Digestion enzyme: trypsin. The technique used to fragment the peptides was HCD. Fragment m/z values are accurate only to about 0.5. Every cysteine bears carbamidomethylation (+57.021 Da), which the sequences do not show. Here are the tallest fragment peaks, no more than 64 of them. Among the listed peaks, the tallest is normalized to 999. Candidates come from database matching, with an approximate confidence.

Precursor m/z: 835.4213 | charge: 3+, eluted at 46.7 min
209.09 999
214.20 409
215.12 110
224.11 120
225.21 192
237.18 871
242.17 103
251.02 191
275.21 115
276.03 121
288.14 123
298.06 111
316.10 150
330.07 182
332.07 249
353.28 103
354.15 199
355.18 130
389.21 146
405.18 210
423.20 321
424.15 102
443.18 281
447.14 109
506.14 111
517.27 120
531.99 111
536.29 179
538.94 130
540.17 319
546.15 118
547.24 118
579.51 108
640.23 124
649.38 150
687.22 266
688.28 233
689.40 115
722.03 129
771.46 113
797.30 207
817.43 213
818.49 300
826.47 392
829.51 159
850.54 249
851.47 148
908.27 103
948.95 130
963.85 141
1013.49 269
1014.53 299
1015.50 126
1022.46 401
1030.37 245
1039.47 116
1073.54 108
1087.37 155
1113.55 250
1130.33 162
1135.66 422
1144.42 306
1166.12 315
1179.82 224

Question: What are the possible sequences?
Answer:
1) DYSGRPTALTYADRVTEYLGGAK: almost certain, 99%

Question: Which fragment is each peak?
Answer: 251.02 -> a2, 275.21 -> y3, 332.07 -> y4, 389.21 -> b7^2, 405.18 -> b4-H2O, 423.20 -> b4, 424.15 -> b4 M+1, 531.99 -> b10^2, 722.03 -> y13^2, 797.30 -> y22^3, 948.95 -> b17^2, 963.85 -> y18^2, 1030.37 -> b18^2, 1087.37 -> b19^2, 1113.55 -> y21^2, 1144.42 -> b21^2, 1179.82 -> b22^2